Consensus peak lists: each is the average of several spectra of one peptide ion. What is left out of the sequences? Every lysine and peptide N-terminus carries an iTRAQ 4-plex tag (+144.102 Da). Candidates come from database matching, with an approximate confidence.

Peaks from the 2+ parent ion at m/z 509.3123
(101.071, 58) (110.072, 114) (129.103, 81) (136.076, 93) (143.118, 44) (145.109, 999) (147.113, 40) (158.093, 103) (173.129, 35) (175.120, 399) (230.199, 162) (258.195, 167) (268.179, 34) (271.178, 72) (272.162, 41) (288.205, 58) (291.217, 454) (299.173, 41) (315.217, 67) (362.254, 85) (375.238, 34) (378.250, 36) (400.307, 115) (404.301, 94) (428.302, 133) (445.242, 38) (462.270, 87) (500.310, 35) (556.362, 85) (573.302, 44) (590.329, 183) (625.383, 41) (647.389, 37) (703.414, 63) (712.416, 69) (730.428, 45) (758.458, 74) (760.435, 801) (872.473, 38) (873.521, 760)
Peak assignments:
ion	m/z
imm Q	101.071
intact tag	145.109
y1-NH3	158.093
y1	175.120
a1	230.199
b1	258.195
y2-NH3	271.178
y2	288.205
internal GIQ	299.173
b2	315.217
y3	375.238
a3	400.307
b3	428.302
y4-NH3	445.242
y4	462.270
precursor-H2O 2+	500.310
b4	556.362
y5-NH3	573.302
y5	590.329
b5-H2O	625.383
y6	703.414
b6-H2O	712.416
b6	730.428
y7	760.435
Putative peptide: IGIQSSLR
Probability correct: 0.99
Elemental formula: C41[13C]3H80N13[15N]O13; Calculated monoisotopic mass: 1016.6100 Da; Matched intensity: 65%; Backbone bonds with an ion: 7 of 7

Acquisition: Species: Plasmodium falciparum. Method used for fragmentation: HCD.